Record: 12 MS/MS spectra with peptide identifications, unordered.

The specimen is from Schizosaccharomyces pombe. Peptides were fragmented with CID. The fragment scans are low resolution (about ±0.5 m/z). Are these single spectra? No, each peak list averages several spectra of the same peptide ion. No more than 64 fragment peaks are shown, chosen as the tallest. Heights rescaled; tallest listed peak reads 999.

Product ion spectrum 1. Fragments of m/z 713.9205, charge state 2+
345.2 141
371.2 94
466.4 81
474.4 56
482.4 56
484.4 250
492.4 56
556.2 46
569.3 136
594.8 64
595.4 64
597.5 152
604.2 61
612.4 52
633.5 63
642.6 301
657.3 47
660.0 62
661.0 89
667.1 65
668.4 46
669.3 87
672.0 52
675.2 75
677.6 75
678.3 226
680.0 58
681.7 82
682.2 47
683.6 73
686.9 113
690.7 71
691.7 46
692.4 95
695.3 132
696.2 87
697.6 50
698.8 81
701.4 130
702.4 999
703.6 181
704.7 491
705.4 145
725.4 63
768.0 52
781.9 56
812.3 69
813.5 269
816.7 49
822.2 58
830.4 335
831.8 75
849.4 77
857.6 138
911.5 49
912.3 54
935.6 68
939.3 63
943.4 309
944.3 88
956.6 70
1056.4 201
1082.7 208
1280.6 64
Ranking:
- ISGILLQPIM[Oxidation]PTK - near certain, 99%
Modified residues: oxidation on M10; Chemical formula: C65H115N15O18S; Calculated monoisotopic mass: 1425.8265 Da
Annotated peaks: 702.4 y6 | 704.7 p-H2O^2+ | 830.4 y7 | 943.4 y8 | 813.5 y7-NH3 | 484.4 b5 | 1082.7 b10 | 1056.4 y9 | 703.6 y6 isotope | 597.5 b6 | 345.2 y3 | 569.3 a6 | 371.2 b4 | 944.3 y8 isotope | 466.4 b5-H2O | 812.3 y7-H2O | 935.6 b9 | 1280.6 b12 | 725.4 b7 | 492.4 y4

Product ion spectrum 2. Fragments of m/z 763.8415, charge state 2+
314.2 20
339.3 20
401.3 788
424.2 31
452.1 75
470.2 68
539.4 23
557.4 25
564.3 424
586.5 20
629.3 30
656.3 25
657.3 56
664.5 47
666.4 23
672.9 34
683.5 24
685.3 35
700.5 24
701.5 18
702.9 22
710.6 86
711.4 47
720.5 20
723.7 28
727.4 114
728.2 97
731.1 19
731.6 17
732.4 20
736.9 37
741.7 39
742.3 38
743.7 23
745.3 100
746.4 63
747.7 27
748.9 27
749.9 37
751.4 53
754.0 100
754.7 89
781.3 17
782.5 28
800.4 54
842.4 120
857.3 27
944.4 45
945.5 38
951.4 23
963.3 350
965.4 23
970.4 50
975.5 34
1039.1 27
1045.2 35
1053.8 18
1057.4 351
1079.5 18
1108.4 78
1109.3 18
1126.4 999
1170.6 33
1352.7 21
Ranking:
- Q[Gln->pyro-Glu]ASSISQDYYPER - near certain, 99%
Modified residues: cyclisation to pyroglutamate on Q1; Chemical formula: C66H95N17O25; Calculated monoisotopic mass: 1525.6685 Da
Annotated peaks: 1126.4 b10 | 401.3 y3 | 564.3 y4 | 1057.4 y8 | 963.3 b9 | 842.4 y6 | 727.4 y5 | 754.7 p-H2O^2+ | 1108.4 b10-H2O | 452.1 b5-H2O | 470.2 b5 | 657.3 a7 | 800.4 b8 | 970.4 y7 | 685.3 b7 | 672.9 y11^2+ | 1170.6 y9 | 629.3 y10^2+ | 557.4 b6 | 1352.7 b12 | 339.3 b4-H2O

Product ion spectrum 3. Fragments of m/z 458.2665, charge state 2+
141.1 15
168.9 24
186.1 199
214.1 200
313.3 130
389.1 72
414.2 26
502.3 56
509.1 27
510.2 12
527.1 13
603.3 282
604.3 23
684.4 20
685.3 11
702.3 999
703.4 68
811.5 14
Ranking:
- NVVTINQK - near certain, 99%
Modified residues: none; Chemical formula: C39H70N12O13; Calculated monoisotopic mass: 914.5185 Da
Annotated peaks: 702.3 y6 | 603.3 y5 | 214.1 b2 | 186.1 a2 | 313.3 b3 | 389.1 y3 | 703.4 y6 isotope | 502.3 y4 | 509.1 b5-H2O | 414.2 b4 | 604.3 y5 isotope | 684.4 y6-H2O

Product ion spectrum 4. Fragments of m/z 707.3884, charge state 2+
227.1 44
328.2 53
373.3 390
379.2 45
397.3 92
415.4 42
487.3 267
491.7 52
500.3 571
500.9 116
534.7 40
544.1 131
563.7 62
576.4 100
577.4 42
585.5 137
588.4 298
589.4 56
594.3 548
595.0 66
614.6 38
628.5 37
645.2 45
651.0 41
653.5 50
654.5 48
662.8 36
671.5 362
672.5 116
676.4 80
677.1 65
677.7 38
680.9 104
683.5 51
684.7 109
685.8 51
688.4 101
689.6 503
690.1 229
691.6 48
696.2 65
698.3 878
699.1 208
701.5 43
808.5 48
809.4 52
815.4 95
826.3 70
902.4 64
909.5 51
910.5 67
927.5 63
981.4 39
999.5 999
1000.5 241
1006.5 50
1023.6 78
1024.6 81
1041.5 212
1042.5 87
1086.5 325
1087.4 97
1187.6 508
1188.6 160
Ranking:
- LITSPSNLTNPTR - near certain, 99%
Modified residues: none; Chemical formula: C60H104N18O21; Calculated monoisotopic mass: 1412.7623 Da
Annotated peaks: 999.5 y9 | 698.3 p-H2O^2+ | 500.3 y9^2+ | 594.3 y11^2+ | 1187.6 y11 | 373.3 y3 | 1086.5 y10 | 588.4 y5 | 487.3 y4 | 1000.5 y9 isotope | 1041.5 b10 | 1188.6 y11 isotope | 585.5 y11-H2O^2+ | 544.1 y10^2+ | 1087.4 y10 isotope | 815.4 y7 | 397.3 b4-H2O | 1042.5 b10 isotope | 1024.6 b10-NH3 | 1023.6 b10-H2O | 826.3 b8 | 910.5 b9-NH3 | 902.4 y8 | 927.5 b9 | 589.4 y5 isotope | 328.2 b3 | 809.4 b8-NH3 | 683.5 y6-H2O | 909.5 b9-H2O | 808.5 b8-H2O | 227.1 b2 | 701.5 y6 | 415.4 b4 | 651.0 y12^2+ | 981.4 y9-H2O

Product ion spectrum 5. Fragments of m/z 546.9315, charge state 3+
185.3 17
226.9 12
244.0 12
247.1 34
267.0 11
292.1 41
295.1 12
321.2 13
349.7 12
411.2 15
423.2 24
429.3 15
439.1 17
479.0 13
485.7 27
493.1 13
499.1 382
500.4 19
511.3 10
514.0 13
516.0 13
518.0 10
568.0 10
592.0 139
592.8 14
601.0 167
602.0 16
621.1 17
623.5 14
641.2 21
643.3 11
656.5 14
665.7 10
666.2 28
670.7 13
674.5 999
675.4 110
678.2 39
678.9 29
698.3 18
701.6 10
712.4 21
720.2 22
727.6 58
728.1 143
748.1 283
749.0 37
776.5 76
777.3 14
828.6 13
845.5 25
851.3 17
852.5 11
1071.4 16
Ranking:
- SGFFEPEFGPDGKPK - near certain, 99%
Modified residues: none; Chemical formula: C77H107N17O23; Calculated monoisotopic mass: 1637.7726 Da
Annotated peaks: 674.5 y12^2+ | 499.1 y13^3+ | 748.1 y13^2+ | 601.0 y11^2+ | 592.0 y11-H2O^2+ | 776.5 y14^2+ | 292.1 b3 | 845.5 y8 | 423.2 y8^2+ | 641.2 y6

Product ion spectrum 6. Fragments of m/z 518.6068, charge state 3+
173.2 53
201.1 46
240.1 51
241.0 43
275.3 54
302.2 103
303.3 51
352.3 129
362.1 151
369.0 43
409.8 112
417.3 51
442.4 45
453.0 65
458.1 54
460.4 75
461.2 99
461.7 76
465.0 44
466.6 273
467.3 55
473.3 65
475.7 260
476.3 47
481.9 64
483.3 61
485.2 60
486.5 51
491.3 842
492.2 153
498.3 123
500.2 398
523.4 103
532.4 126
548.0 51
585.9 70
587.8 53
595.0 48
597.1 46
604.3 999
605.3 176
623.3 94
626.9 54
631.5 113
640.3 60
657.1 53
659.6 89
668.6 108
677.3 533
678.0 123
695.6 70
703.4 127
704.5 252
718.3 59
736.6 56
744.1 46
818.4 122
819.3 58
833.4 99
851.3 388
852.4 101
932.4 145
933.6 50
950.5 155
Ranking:
- SLTGTYLDVLESGAK - near certain, 99%
Modified residues: none; Chemical formula: C68H112N16O25; Calculated monoisotopic mass: 1552.7985 Da
Annotated peaks: 604.3 y6 | 491.3 y5 | 677.3 y13^2+ | 851.3 b8 | 466.6 y9^2+ or b9-H2O^2+ | 475.7 b9^2+ | 704.5 b14^2+ | 950.5 b9 | 492.2 y5 isotope | 362.1 y4 | 352.3 y7^2+ | 703.4 y7 | 532.4 b10^2+ | 818.4 y8 | 631.5 b12-H2O^2+ | 409.8 y8^2+ | 523.4 b10-H2O^2+ | 302.2 b3 | 852.4 b8 isotope | 833.4 b8-H2O | 623.3 b6 | 473.3 y5-H2O | 640.3 b12^2+ | 819.3 y8 isotope | 626.9 y12^2+ | 275.3 y3 | 173.2 a2 | 587.8 b11-H2O^2+ | 548.0 y10^2+

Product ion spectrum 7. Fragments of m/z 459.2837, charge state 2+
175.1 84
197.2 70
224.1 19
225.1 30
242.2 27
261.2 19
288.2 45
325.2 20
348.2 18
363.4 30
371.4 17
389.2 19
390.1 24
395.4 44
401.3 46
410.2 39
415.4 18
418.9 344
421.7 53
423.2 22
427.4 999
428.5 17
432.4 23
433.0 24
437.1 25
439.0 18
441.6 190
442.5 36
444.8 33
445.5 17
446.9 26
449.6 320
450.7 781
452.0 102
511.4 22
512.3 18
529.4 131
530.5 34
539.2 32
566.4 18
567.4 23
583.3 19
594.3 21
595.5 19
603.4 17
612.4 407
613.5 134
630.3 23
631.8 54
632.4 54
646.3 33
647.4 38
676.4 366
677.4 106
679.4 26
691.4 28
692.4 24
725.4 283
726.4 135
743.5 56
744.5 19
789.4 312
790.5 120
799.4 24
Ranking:
- KIM[Oxidation]QLLR - near certain, 99%
Modified residues: oxidation on M3; Chemical formula: C40H76N12O10S; Calculated monoisotopic mass: 916.5528 Da
Annotated peaks: 450.7 p-H2O^2+ | 612.4 b5-H2O | 676.4 y5 | 789.4 y6 | 725.4 b6-H2O | 613.5 b5-H2O isotope | 529.4 y4 | 790.5 y6 isotope | 677.4 y5 isotope | 175.1 y1 | 743.5 b6 | 401.3 y3 | 288.2 y2 | 530.5 y4 isotope | 225.1 b2-NH3 | 242.2 b2 | 630.3 b5 | 744.5 b6 isotope

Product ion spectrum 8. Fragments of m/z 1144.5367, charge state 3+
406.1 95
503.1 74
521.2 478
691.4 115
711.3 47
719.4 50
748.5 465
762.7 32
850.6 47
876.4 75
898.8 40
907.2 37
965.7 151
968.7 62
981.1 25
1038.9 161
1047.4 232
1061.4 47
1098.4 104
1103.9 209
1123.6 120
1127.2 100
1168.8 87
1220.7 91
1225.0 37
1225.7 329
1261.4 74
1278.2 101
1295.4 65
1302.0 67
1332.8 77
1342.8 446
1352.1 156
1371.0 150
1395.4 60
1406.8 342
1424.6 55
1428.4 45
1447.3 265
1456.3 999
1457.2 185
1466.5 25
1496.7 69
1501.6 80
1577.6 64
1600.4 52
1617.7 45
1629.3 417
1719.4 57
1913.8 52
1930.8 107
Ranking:
- LM[Oxidation]YSSISNWSM[Oxidation]LATTLVYLGEYQGAVDC[Carbamidomethyl]AR - very likely, 90%
Modified residues: oxidation on M2, oxidation on M11 and carbamidomethylation on C28; Chemical formula: C150H231N37O49S3; Calculated monoisotopic mass: 3430.5884 Da
Annotated peaks: 1456.3 b26^2+ | 521.2 y4 | 748.5 y7 | 1342.8 b23^2+ | 1629.3 b29^2+ | 1406.8 b25^2+ | 1225.7 y11 | 1447.3 b26-H2O^2+ | 1047.4 b18^2+ | 1103.9 b19^2+ | 1038.9 b18-H2O^2+ or b18-NH3^2+ | 1352.1 y24-H2O^2+ | 965.7 b17^2+ | 1371.0 b24^2+ | 1123.6 b20-H2O^2+ | 691.4 y6 | 1930.8 b17 | 1098.4 b9 | 406.1 y3 | 1501.6 y13 | 876.4 y8 | 503.1 y4-H2O | 1913.8 b17-NH3 | 711.3 b6 | 1617.7 b14

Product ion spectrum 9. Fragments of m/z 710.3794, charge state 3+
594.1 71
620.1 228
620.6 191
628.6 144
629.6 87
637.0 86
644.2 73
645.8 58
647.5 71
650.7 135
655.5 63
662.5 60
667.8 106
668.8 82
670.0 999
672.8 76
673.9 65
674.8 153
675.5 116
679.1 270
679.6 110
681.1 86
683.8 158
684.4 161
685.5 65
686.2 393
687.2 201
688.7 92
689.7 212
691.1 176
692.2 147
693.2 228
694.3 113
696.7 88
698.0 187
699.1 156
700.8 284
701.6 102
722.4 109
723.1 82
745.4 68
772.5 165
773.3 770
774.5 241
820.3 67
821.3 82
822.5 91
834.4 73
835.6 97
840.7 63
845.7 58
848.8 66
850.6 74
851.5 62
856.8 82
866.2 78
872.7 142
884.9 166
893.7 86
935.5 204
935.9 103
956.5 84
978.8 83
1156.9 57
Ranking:
- LQQIFQVVEATVSPEVGER - very likely, 90%
Modified residues: none; Chemical formula: C94H153N25O31; Calculated monoisotopic mass: 2128.1164 Da
Annotated peaks: 670.0 b12-H2O^2+ | 773.3 y7 | 686.2 y6 | 679.1 b12^2+ | 687.2 y6 isotope | 884.9 b16^2+ | 722.4 b13^2+ | 835.6 b15^2+ | 637.0 y12^2+ | 956.5 b8

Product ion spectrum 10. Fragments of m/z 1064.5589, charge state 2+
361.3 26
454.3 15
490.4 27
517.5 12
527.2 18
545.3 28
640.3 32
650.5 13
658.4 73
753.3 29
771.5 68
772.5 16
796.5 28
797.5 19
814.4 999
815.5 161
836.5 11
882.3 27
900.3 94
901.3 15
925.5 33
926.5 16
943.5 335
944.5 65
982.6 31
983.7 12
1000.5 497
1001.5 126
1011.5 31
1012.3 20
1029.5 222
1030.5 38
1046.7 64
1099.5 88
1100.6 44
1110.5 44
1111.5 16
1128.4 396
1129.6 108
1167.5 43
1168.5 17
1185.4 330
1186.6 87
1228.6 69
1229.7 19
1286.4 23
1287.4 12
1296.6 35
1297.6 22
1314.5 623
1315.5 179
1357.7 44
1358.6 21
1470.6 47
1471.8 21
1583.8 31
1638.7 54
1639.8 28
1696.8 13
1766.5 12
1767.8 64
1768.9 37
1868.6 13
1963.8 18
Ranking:
- QLQREESKEADRLLQER - very likely, 90%
Modified residues: none; Chemical formula: C87H150N30O32; Calculated monoisotopic mass: 2127.1032 Da
Annotated peaks: 814.4 y6 | 1314.5 b11 | 1000.5 y8 | 1128.4 b9 | 1315.5 b11 isotope | 815.5 y6 isotope | 1001.5 y8 isotope | 658.4 y5 | 1470.6 b12 | 1110.5 b9-H2O | 1296.6 b11-H2O | 640.3 y5-H2O | 1583.8 b13 | 545.3 y4 | 796.5 y6-H2O | 1696.8 b14

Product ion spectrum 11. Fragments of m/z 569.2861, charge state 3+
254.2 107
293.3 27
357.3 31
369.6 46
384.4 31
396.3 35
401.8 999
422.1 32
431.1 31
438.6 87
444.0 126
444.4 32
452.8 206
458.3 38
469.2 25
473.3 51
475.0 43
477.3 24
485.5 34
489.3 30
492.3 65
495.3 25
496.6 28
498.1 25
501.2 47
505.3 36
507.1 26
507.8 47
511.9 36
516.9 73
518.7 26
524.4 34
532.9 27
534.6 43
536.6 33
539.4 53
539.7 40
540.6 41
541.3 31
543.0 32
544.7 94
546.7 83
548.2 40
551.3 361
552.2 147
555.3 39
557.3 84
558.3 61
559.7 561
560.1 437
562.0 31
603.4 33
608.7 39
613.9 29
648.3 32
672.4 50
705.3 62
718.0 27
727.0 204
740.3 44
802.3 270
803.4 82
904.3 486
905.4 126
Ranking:
- RPHPSDTIPPGASM[Oxidation]AR - very likely, 90%
Modified residues: oxidation on M14; Chemical formula: C71H116N24O23S; Calculated monoisotopic mass: 1704.8366 Da
Annotated peaks: 401.8 y8^2+ | 904.3 b8 | 551.3 y5 | 802.3 y8 | 452.8 b8^2+ | 727.0 y14^2+ | 552.2 y5 isotope | 444.0 b8-H2O^2+ | 905.4 b8 isotope | 254.2 b2 | 438.6 b13^3+ | 557.3 b5-H2O or y11-H2O^2+ | 803.4 y8 isotope | 705.3 y7 | 458.3 y9^2+

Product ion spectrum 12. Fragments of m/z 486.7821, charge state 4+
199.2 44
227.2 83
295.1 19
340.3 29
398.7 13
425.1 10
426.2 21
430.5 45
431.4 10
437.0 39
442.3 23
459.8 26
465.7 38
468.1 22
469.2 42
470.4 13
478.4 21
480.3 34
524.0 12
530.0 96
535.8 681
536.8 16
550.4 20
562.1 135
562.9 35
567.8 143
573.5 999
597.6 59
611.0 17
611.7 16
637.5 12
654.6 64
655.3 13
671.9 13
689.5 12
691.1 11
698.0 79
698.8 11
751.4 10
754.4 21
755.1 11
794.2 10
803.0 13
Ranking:
- LLLPISNAYVHLSGYRK - near certain, 99%
Modified residues: none; Chemical formula: C91H146N24O23; Calculated monoisotopic mass: 1943.0993 Da
Annotated peaks: 573.5 y15^3+ | 535.8 y14^3+ | 567.8 y15-NH3^3+ or y15-H2O^3+ | 562.1 y9^2+ | 530.0 y14-H2O^3+ or y14-NH3^3+ | 227.2 b2 | 698.0 y12^2+ | 654.6 y11^2+ | 597.6 y10^2+ | 199.2 a2 | 465.7 y12^3+ | 480.3 y8^2+ | 340.3 b3 | 754.4 y13^2+ | 550.4 b5